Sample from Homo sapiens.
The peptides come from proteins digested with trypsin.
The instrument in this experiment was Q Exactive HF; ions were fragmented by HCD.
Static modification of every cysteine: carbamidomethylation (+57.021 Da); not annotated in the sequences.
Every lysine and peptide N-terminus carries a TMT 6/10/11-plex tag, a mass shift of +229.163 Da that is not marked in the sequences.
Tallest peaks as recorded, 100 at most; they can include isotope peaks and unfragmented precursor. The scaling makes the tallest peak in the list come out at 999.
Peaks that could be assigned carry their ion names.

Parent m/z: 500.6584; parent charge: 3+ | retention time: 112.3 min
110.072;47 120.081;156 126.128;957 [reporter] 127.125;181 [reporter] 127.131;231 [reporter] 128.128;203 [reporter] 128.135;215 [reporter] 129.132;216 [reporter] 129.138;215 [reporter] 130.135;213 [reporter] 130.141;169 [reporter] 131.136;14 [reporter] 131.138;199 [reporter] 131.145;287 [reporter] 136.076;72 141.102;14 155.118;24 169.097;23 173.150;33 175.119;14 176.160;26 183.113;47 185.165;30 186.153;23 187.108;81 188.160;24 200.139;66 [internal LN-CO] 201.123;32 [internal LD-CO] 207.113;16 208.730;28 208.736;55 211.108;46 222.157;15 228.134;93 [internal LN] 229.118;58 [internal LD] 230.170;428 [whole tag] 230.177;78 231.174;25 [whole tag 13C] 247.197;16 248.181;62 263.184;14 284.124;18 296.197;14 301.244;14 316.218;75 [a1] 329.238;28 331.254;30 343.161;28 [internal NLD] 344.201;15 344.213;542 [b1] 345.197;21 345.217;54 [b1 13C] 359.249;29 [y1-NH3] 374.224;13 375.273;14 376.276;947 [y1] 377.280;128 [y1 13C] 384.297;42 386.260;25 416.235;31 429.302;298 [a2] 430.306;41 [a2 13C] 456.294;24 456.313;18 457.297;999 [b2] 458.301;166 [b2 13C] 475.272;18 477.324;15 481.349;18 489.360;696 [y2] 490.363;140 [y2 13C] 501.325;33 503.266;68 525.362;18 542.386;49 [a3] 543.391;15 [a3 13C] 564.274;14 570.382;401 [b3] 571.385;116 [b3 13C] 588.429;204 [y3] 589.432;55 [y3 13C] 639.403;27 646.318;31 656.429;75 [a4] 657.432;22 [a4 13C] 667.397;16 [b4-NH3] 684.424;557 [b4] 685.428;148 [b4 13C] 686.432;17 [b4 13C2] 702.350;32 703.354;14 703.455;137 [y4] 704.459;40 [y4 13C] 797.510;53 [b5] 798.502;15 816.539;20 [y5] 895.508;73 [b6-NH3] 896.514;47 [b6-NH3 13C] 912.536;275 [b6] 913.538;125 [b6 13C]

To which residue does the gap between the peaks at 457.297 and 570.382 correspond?
A difference of 113.085 is observed; it matches leucine or isoleucine (L/I), residue mass 113.084.

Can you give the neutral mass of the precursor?
Evaluating 3 × (m/z − 1.00728) gives 1498.953 Da.

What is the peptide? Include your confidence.
NLLNLDVIK (99%)